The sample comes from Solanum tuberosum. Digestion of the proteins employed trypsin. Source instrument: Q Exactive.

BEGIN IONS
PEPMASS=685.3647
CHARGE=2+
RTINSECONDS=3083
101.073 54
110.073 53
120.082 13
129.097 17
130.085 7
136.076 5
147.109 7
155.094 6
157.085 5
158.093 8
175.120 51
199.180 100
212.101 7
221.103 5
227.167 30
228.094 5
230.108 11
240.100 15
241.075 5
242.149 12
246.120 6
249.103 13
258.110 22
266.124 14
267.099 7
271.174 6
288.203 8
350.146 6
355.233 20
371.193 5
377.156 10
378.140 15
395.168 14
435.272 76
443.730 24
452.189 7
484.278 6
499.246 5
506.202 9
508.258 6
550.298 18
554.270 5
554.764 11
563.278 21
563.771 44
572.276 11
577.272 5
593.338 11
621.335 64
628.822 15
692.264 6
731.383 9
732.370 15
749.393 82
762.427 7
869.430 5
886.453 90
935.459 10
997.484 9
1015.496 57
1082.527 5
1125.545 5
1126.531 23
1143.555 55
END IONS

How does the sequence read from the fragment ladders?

The 2+ precursor at m/z 685.3647 corresponds to a neutral mass of 1368.715 Da.

y fragments, read from the C-terminus, starting with one water and one proton (19.018):
y1 175.120: +156.102 = R
y2 288.203: +113.083 = L/I
y3 435.272: +147.069 = F
y4 550.298: +115.026 = D
y? 886.453: +336.155 = residues not identified by this step
y? 1015.496: +129.043 = E
y? 1143.555: +128.059 = Q
Mass difference, last y ion to MH+: 226.17 = possibly L/I + L/I

b series, reading in from the N-terminus, initial value a proton (1.007):
b? 355.233: +354.226 = residues not identified by this step
b? 484.278: +129.045 = E
b? 621.335: +137.057 = H
b? 749.393: +128.058 = Q
b? 935.459: +186.066 = a gap that may be W, or A + D, or E + G (this step gives no order)
b? 1082.527: +147.068 = F
Remainder from the last b ion to MH+ minus water: 269.18 = a gap that may be L/I + R (this step gives no order)

The complement of y 550.298 lies 71.04 from b 749.393: A

Putting the steps together: [226.17 Da]QEHQADFLR. This is not a full sequence. Mass does not tell L from I, so L stands for either.

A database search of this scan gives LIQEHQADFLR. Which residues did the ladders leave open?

The gap of 226.17 is LI, calculated 226.168.
Calculated mass 1368.715 Da; observed 1368.715 Da.

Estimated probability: 0.99
Peak assignments:
110.073 → imm H
120.082 → imm F
158.093 → y1-NH3
175.120 → y1
199.180 → a2
240.100 → internal QE-H2O
242.149 → internal IQ
258.110 → internal QE
266.124 → internal HQ
271.174 → y2-NH3
288.203 → y2
355.233 → b3
371.193 → internal IQE
377.156 → internal QEH-H2O
395.168 → internal QEH
435.272 → y3
443.730 → y7 2+
452.189 → internal HQAD
484.278 → b4
499.246 → y8-H2O 2+
550.298 → y4
563.278 → y9-H2O 2+
563.771 → y9-NH3 2+
572.276 → y9 2+
593.338 → a5
621.335 → b5
628.822 → y10 2+
731.383 → b6-H2O
732.370 → b6-NH3
749.393 → b6
869.430 → y7-NH3
886.453 → y7
935.459 → b8
997.484 → y8-H2O
1015.496 → y8
1082.527 → b9
1125.545 → y9-H2O
1126.531 → y9-NH3
1143.555 → y9